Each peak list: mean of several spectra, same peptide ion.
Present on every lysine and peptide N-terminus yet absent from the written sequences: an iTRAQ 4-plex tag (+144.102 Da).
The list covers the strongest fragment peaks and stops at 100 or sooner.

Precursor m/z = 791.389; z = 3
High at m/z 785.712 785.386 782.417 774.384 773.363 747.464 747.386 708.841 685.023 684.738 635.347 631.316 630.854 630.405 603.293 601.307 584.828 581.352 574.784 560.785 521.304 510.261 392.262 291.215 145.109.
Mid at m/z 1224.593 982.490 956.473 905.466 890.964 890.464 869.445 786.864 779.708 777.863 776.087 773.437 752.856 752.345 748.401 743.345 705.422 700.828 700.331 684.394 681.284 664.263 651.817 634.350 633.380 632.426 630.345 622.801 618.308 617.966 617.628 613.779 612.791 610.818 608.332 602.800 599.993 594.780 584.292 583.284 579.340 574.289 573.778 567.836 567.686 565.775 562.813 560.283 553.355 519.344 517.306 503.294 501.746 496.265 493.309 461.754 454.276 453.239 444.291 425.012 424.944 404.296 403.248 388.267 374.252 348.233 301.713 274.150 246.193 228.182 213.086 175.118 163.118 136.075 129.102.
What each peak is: 145.109 [tag ion] | 274.150 [b_1] | 291.215 [y_1] | 374.252 [y_2-H2O] | 392.262 [y_2] | 453.239 [b_5 2+] | 501.746 [b_6-NH3 2+] | 503.294 [y_3-H2O] | 510.261 [b_6 2+] | 521.304 [y_3] | 565.775 [b_7-H2O 2+] | 574.784 [b_7 2+] | 584.292 [y_9 2+] | 594.780 [b_8-NH3 2+] | 603.293 [b_8 2+] | 612.791 [y_10 2+] | 635.347 [y_4] | 651.817 [b_9 2+] | 700.331 [b_10-NH3 2+] | 700.828 [b_10-NH3 2+ isotope] | 708.841 [b_10 2+] | 743.345 [b_11-H2O 2+] | 752.345 [b_11 2+] | 752.856 [b_11 2+ isotope] | 782.417 [y_5] | 785.386 [prec-H2O 3+] | 785.712 [prec-NH3 3+] | 786.864 [b_12-H2O 2+] | 869.445 [y_6] | 905.466 [b_5] | 956.473 [y_7] | 1224.593 [y_10]
Candidate sequences:
1) EMNKNNEGPNSSFNETK [99%]
Elemental formula: C90[13C]9H158N27[15N]3O35S
Calculated mass: 2371.1440 Da
Order not fixed by the main ion series: M2-N5

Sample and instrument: Source organism: Plasmodium falciparum. Spectra were acquired by HCD fragmentation.